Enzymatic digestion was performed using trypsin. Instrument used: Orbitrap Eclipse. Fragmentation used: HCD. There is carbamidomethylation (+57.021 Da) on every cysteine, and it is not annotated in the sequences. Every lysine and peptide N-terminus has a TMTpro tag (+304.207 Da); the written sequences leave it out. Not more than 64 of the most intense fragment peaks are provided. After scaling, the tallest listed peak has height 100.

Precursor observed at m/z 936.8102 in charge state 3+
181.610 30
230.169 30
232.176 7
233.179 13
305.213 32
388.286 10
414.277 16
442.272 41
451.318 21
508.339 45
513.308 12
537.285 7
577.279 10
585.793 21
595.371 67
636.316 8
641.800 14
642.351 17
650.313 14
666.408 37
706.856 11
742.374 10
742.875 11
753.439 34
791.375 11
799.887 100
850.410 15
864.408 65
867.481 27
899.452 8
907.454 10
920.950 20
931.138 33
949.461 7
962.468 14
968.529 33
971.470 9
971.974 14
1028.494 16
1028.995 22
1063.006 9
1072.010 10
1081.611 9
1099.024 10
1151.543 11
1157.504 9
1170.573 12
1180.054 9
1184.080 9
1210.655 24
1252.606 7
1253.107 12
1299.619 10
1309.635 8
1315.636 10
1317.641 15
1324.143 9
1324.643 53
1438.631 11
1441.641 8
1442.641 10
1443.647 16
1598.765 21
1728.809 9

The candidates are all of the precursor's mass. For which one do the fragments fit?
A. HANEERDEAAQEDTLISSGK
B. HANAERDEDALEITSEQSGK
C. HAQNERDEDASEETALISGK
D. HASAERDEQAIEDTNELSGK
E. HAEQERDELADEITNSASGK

Final answer: E, HAEQERDELADEITNSASGK. Matched b and y ions by option: 6 for A, 6 for B, 6 for C, 6 for D and 27 for E.

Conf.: 0.99
Matched peaks:
* 451.318 = y1
* 508.339 = y2
* 595.371 = y3
* 666.408 = y4
* 753.439 = y5
* 867.481 = y6
* 968.529 = y7
* 1081.611 = y8
* 1210.655 = y9
* 1184.080 = y19++
* 442.272 = b1
* 513.308 = b2
* 642.351 = b3
* 899.452 = b5
* 1170.573 = b7
* 585.793 = b7++
* 1299.619 = b8
* 650.313 = b8++
* 706.856 = b9++
* 742.374 = b10++
* 1598.765 = b11
* 799.887 = b11++
* 864.408 = b12++
* 920.950 = b13++
* 971.470 = b14++
* 1028.494 = b15++
* 1072.010 = b16++
* 577.279 = b7-NH3++
* 641.800 = b8-NH3++
* 791.375 = b11-NH3++
* 962.468 = b14-H2O++
* 1063.006 = b16-H2O++
* 1099.024 = b17-NH3++
* 414.277 = a1
* 931.138 = prec-NH3+++
* 305.213 = tag ion
* 742.875 = b10++ isotope
* 971.974 = b14++ isotope
* 1028.995 = b15++ isotope